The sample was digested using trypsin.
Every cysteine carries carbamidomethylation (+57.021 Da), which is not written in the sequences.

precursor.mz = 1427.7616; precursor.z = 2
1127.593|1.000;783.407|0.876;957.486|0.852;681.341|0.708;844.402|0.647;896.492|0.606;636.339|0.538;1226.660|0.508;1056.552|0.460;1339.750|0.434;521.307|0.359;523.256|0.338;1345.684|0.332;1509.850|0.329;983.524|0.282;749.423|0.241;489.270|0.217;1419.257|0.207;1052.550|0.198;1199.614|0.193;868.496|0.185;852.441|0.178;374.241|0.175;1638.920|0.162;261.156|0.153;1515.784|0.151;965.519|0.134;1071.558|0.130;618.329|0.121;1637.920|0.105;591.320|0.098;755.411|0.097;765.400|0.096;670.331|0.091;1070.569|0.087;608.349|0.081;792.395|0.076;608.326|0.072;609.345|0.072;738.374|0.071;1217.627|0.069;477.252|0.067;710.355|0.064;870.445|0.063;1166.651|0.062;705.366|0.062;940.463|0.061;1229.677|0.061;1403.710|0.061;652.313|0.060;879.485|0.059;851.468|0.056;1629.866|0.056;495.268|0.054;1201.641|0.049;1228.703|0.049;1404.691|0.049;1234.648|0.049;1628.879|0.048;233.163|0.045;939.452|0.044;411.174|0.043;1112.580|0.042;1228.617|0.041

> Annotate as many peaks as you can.
233.163: a2
261.156: b2
374.241: y3
489.270: internal DLFL
521.307: y4
523.256: b4
618.329: b5-H2O
636.339: b5
681.341: y5
755.411: a6
765.400: b6-H2O
783.407: b6
844.402: y6
868.496: a7
896.492: b7
940.463: y7-NH3
957.486: y7
965.519: b8-H2O
983.524: b8
1052.550: b9-H2O
1056.552: y8
1070.569: b9
1127.593: y9
1166.651: y20(2+)
1199.614: b10-H2O
1217.627: b10
1226.660: y10
1339.750: y11
1345.684: b11
1419.257: prec-NH3(2+)
1509.850: y13
1515.784: b13
1628.879: b14
1637.920: y14
1638.920: y14 13C

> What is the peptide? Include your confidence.
LFFDLFLSSFQGLLVAVLYCFLNK, 0.99